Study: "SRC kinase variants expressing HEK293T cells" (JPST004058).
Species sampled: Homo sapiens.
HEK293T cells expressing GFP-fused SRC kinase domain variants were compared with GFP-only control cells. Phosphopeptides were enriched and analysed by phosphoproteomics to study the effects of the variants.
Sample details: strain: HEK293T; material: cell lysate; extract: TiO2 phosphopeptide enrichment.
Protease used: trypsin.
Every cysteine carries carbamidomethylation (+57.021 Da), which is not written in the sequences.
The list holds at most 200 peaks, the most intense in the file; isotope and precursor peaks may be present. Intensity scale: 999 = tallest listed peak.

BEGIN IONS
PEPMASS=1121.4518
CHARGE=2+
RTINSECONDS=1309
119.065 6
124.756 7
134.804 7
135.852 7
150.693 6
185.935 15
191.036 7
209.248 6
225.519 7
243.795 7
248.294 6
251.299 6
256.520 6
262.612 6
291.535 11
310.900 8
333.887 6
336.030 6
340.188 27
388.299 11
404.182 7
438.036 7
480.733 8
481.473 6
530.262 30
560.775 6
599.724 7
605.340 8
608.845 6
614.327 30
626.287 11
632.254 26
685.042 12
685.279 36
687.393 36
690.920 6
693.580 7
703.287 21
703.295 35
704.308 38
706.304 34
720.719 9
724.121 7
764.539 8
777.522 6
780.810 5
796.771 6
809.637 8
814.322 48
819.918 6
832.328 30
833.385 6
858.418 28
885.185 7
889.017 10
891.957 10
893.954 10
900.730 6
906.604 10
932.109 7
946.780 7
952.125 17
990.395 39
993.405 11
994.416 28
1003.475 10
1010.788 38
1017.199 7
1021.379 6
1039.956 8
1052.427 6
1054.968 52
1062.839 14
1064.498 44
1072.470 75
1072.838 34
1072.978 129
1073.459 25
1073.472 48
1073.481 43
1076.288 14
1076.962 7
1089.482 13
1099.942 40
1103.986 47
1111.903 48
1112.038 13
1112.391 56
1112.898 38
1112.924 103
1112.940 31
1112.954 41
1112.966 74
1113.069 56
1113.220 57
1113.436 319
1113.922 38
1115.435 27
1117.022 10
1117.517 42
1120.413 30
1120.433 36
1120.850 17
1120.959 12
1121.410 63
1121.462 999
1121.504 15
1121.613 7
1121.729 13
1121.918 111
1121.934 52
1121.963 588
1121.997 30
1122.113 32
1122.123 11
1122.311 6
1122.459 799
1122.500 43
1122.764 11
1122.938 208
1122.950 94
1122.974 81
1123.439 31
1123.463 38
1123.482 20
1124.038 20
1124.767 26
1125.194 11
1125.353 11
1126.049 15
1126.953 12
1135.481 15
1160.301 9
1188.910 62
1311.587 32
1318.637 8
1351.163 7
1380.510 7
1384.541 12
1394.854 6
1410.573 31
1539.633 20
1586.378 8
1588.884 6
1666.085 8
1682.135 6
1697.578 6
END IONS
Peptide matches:
1) EQSSEAAETGVS[Phospho]ENEENPVR [0.80]
2) EQSSEAAET[Phospho]GVSENEENPVR [0.05]
Too few site-determining ions to place the modification firmly.
Organism: Homo sapiens; Measured neutral mass: 2240.889 Da
Marked peaks (first sequence): 614.327 -> y(5); 1410.573 -> y(12); 1539.633 -> y(13); 632.254 -> b(6); 703.287 -> b(7); 832.328 -> b(8); 990.395 -> b(10); 1089.482 -> b(11); 685.279 -> b(7)-H2O; 814.322 -> b(8)-H2O; 1072.470 -> prec-H3PO4++; 1112.954 -> prec-NH3++; 1121.462 -> prec++; 1072.978 -> prec-H3PO4++ isotope; 1073.472 -> prec-H3PO4++ 2nd isotope; 1073.481 -> prec-H3PO4++ 2nd isotope